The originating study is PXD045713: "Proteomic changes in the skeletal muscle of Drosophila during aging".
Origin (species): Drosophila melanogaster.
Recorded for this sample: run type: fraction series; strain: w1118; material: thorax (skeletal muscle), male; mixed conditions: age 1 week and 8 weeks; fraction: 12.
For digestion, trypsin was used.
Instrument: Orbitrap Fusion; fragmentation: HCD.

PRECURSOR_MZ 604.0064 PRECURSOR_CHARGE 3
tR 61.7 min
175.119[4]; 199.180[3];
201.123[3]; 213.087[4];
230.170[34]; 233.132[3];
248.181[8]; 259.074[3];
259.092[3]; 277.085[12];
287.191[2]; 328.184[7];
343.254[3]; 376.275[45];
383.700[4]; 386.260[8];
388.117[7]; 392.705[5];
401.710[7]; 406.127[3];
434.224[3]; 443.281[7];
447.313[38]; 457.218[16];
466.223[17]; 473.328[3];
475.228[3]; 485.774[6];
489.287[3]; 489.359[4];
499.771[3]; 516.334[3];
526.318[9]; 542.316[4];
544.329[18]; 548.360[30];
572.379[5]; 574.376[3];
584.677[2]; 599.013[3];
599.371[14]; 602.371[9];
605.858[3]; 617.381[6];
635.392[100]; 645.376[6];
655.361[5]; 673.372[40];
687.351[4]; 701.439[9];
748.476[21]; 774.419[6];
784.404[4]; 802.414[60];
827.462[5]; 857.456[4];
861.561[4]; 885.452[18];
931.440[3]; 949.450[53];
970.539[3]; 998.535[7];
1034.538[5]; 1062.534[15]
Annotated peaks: y(1)+ +K(tmt) = 376.275, y(2)+ +A = 447.313, y(3)+ +T = 548.360, y(4)+ +S = 635.392, y(5)+ +I = 748.476, y(6)+ +L = 861.561, b(1)+ +(tmt)-G = 287.191, b(2)+ +V = 386.260, b(3)+ +G = 443.281, b(4)+ +T = 544.329, b(5)+ +E = 673.372, b(6)+ +E = 802.414, b(7)+ +M(ox) = 949.450, b(8)+ +L = 1062.534, y(4)-H2O+ = 617.381, b(4)-H2O+ = 526.318, b(5)-H2O+ = 655.361, b(6)-H2O+ = 784.404, b(7)-CH4SO+ = 885.452, b(7)-H2O+ = 931.440, b(8)-CH4SO+ = 998.535, a(4)+ = 516.334, a(5)+ = 645.376, a(6)+ = 774.419, a(8)+ = 1034.538, IS internal = 201.123, EM(ox)-H2O internal = 259.074, EE internal = 259.092, EM(ox) internal = 277.085, EEM(ox)-H2O internal = 388.117, EEM(ox) internal = 406.127, whole tag = 230.170
Best candidate: (tmt)-GVGTEEM(ox)LISTAK(tmt) 0.99
Formula: C72[13C]8H138N16[15N]2O26S
Calculated monoisotopic mass: 1808.9959 Da
Matched intensity: 77%
Backbone bonds with an ion: 12 of 12
Protein: Rhea, isoform B (rhea, Q9VSL8)
Residues: 2424-2436
Observed mass: 1808.997 Da